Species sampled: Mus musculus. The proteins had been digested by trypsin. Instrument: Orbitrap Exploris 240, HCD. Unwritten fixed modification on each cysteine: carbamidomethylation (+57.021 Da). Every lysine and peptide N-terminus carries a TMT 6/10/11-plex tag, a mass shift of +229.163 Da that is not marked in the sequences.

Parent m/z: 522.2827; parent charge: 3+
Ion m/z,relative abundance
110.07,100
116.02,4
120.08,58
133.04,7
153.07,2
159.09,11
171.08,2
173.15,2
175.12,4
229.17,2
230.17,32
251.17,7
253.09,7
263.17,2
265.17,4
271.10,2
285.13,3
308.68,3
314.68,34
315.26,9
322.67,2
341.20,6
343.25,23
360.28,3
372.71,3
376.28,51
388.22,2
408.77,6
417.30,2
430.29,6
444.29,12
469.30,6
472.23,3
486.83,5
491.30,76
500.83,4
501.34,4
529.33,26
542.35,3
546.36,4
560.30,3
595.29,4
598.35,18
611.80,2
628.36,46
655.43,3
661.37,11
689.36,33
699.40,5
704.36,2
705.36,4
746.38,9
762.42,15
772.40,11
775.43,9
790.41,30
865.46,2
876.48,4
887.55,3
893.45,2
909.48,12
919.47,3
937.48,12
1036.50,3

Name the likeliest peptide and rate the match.
LWCTFHDK
Probability: 99%

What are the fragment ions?
376.28 y1
491.30 y2
628.36 y3
314.68 y3 2+
775.43 y4
388.22 y4 2+
876.48 y5
1036.50 y6
611.80 y7 2+
343.25 b1
529.33 b2
689.36 b3
790.41 b4
937.48 b5
595.29 b7 2+
772.40 b4-H2O
919.47 b5-H2O
315.26 a1
501.34 a2
661.37 a3
762.42 a4
909.48 a5
253.09 internal HD
285.13 internal FH
110.07 imm(H)
120.08 imm(F)
133.04 imm(C(cam))
159.09 imm(W)
230.17 intact tag

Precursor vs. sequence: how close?
Computed m/z 522.2831, giving -0.7 ppm error.

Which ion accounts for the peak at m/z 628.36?
The peak at m/z 628.36 is y3: the last 3 residues (HDK), charge 1+.